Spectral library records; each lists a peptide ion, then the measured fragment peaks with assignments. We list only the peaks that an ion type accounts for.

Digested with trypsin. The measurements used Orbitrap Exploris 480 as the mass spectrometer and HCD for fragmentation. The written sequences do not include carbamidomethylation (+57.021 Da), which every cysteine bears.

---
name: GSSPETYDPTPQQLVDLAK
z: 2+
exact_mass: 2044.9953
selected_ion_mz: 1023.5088
mz: [129.102, 130.087, 147.113, 218.149, 310.140, 328.149, 331.234, 446.264, 458.184, 541.225, 545.329, 606.239, 704.286, 722.294, 819.315, 837.316, 899.458, 907.962, 951.475, 1011.581, 1014.498, 1209.683, 1324.710, 1588.818]
intensity: [0.530, 0.080, 0.264, 0.066, 0.061, 0.127, 0.122, 0.156, 0.061, 0.097, 0.064, 0.313, 0.152, 0.078, 0.074, 0.105, 0.063, 0.297, 0.088, 0.326, 0.506, 1.000, 0.441, 0.117]
annotation: ["y1-H2O", "y1-NH3", "y1", "y2", "internal PET-H2O", "internal PET", "y3", "y4", "b5", "b6-H2O", "y5", "internal PETYD", "b7-H2O", "b7", "b8-H2O", "b8", "y16-NH3++", "y16++", "y17++", "y9", "parent-H2O++", "y11", "y12", "y14"]
Conf.: 99%